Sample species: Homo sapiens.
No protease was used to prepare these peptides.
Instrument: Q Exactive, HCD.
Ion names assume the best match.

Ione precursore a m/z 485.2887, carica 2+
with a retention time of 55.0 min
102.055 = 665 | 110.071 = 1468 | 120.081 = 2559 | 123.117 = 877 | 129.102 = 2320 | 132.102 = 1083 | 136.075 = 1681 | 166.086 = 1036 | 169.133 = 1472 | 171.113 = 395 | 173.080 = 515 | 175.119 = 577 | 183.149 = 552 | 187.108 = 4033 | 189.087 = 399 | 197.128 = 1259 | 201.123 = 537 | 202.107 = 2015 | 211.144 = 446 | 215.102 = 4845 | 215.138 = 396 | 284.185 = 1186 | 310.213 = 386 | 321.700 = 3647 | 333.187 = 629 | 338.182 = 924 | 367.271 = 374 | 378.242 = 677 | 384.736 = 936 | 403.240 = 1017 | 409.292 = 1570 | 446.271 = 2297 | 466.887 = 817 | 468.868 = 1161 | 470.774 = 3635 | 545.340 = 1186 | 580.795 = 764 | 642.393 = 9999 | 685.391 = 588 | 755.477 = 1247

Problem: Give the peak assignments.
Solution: 175.12 -> y1 +R, 333.19 -> y3 +TG, 446.27 -> y4 +I, 545.34 -> y5 +V, 642.39 -> y6 +P, 321.70 -> y6(2+), 755.48 -> y7 +L, 378.24 -> y7(2+), 215.10 -> b2 +DV, 187.11 -> a2, 169.13 -> internal PV-CO, 183.15 -> internal LP-CO, 197.13 -> internal PV, 211.14 -> internal LP, 215.14 -> internal IT, 310.21 -> internal VLP

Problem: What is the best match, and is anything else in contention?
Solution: DVLPVITGR
ID confidence: 99%

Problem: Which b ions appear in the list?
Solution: b2.

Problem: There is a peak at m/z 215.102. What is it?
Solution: That's b2 at m/z 215.102, in other words the first 2 residues (DV), charge 1+.

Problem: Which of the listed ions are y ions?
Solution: y1, y3, y4, y5, y6 and y7.